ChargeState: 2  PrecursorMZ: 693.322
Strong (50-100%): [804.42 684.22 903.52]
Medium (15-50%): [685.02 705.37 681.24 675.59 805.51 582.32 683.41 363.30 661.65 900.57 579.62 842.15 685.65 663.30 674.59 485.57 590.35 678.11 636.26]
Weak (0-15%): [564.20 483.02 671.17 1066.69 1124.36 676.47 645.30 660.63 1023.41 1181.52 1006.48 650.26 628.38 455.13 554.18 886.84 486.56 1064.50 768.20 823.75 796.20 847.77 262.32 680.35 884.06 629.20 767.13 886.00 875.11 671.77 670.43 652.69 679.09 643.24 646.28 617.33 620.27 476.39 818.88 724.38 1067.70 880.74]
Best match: GM(ox)DYVVDNITSR
Match probability: 0.99
PTMs: oxidation on M2 | Cleavages seen: 8 of 11 | Order not shown by the fragments: G1-M2, T10-R12
Fragment ions: y3+ 363.30, y4+ 476.39, y5+ 590.35, y6+ 705.37, y7+ 804.42, y8+ 903.52, y9+ 1066.69, y10+ 1181.52, b5+ 582.32, b6+ 681.24, b7+ 796.20, b9+ 1023.41, b5-H2O+ 564.20, b6-H2O+ 663.30, b9-NH3+ 1006.48, a4+ 455.13, a5+ 554.18, prec-H2O++ 684.22, y7+ isotope 805.51, y9+ isotope 1067.70

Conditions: The study's record names Bathymodiolus thermophilus and Bathymodiolus azoricus. The sample: material: gill tissue. The proteins had been digested by trypsin. Expect fragment mass errors of up to 0.5 m/z.